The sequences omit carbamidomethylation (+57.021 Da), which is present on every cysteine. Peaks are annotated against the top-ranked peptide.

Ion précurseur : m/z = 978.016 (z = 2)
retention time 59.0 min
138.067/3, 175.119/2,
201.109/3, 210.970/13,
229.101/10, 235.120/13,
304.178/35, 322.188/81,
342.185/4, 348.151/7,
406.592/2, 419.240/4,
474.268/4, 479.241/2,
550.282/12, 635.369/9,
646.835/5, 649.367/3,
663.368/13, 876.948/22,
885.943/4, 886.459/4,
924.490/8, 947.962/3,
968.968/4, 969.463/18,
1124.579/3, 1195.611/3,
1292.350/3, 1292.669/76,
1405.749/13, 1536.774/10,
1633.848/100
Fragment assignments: 175.119 -> y1 | 649.367 -> y5 | 924.490 -> y7 | 1124.579 -> y9 | 1195.611 -> y10 | 1292.669 -> y11 | 646.835 -> y11 2+ | 1405.749 -> y12 | 1536.774 -> y13 | 1633.848 -> y14 | 885.943 -> y15 2+ | 322.188 -> b3 | 419.240 -> b4 | 550.282 -> b5 | 663.368 -> b6 | 876.948 -> y15-H2O 2+ | 304.178 -> b3-H2O | 635.369 -> a6 | 229.101 -> int PM | 235.120 -> int HP | 342.185 -> int PML | 479.241 -> int IHPM
Rank 1: AIHPMLPAAEQFPYTIR (confidence 99%)
Modified residues: none
Elemental formula: C91H139N23O23S
Monoisotopic mass: 1954.0135 Da
Matched intensity: 87%
Bonds covered: 10 of 16
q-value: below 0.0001
Protein: Polyribonucleotide nucleotidyltransferase (pnp, Q57A96)
Observed mass: 1954.017 Da

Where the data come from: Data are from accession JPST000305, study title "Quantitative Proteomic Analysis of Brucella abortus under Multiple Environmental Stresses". The sample was taken from Brucella abortus. Protease used: trypsin. The instrument was Q Exactive.